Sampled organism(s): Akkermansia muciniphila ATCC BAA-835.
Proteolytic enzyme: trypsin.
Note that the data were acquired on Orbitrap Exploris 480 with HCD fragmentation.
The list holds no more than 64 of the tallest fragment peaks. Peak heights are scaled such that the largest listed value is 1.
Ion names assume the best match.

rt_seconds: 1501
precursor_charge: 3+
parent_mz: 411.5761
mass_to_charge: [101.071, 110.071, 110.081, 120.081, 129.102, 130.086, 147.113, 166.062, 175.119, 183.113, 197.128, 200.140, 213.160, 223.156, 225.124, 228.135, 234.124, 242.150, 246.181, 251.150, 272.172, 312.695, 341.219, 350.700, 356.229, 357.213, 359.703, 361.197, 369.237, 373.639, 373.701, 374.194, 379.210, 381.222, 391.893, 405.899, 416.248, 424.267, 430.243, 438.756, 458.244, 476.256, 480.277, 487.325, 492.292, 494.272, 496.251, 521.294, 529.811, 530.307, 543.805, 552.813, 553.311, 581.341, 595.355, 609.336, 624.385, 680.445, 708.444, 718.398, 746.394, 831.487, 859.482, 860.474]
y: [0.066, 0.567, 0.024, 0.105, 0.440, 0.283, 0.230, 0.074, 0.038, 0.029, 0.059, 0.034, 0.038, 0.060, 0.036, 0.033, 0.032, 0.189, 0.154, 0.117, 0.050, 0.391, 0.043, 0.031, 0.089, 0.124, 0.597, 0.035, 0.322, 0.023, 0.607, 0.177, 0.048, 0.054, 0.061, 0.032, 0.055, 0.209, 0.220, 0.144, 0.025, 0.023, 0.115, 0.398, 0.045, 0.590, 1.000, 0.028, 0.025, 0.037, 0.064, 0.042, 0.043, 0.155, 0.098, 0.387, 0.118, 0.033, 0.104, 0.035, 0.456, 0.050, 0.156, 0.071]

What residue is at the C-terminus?
Lysine, i.e. K.

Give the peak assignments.
mz,ion
147.113,y1 +K
246.181,y2 +V
487.325,y4 +IQ
624.385,y5 +H
312.695,y5^2
369.237,y6^2 +I
225.124,b2 +(pyro)-QL
381.222,b3 +R
496.251,b4 +D
609.336,b5 +I
746.394,b6 +H
373.701,b6^2
859.482,b7 +I
430.243,b7^2
494.272,b8^2 +Q
543.805,b9^2 +V
129.102,y1-H2O
130.086,y1-NH3
356.229,y3-H2O
357.213,y3-NH3
197.128,a2
581.341,a5
718.398,a6
831.487,a7
405.899,parent-NH3^3
200.140,internal QV-CO
223.156,internal IH-CO
228.135,internal QV
242.150,internal IQ
251.150,internal IH
341.219,internal IQV
379.210,internal HIQ
492.292,internal IHIQ
101.071,imm Q
110.071,imm H

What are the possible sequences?
(pyro)-QLRDIHIQVK, probability 0.99

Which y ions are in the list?
y1, y2, y4, y5 and y6.

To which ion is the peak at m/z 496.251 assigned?
m/z 496.251 is identified as b4, representing the first 4 residues (QLRD), charge 1+.